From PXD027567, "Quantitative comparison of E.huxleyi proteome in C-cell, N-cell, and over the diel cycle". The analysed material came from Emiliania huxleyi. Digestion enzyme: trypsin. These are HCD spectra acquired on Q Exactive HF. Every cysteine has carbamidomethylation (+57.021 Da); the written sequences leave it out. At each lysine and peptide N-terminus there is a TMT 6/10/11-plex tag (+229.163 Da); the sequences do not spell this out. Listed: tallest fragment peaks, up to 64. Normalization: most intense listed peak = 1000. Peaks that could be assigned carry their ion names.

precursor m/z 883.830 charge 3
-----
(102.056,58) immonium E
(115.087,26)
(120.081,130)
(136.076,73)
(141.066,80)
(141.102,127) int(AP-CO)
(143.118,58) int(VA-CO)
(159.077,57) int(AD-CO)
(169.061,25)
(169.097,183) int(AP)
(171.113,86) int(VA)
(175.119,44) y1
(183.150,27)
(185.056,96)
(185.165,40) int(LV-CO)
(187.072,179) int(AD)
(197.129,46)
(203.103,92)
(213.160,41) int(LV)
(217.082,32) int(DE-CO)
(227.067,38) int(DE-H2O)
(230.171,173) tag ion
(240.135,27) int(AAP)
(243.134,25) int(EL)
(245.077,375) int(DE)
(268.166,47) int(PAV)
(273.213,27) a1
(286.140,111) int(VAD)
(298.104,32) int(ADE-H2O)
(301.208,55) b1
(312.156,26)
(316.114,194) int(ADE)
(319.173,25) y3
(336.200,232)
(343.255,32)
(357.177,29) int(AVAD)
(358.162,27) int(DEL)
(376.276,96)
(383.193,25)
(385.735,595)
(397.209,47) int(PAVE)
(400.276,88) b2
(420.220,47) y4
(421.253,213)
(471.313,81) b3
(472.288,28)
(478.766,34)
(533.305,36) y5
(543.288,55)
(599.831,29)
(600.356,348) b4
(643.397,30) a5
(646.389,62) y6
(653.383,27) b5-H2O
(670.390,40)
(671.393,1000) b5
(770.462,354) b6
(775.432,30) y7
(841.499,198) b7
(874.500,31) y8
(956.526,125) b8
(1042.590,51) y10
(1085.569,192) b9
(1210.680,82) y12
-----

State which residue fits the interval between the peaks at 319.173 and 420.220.
A gap of 101.047 fits threonine (T), residue mass 101.048.

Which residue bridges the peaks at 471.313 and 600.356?
Spacing 129.043 -> glutamate (E), residue mass 129.043.

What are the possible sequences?
AVAEAVADELVAAPAPAVEIITSGR
Match confidence: 0.99

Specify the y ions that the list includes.
y1, y3, y4, y5, y6, y7, y8, y10 and y12.

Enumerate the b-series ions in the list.
b1, b2, b3, b4, b5, b6, b7, b8 and b9.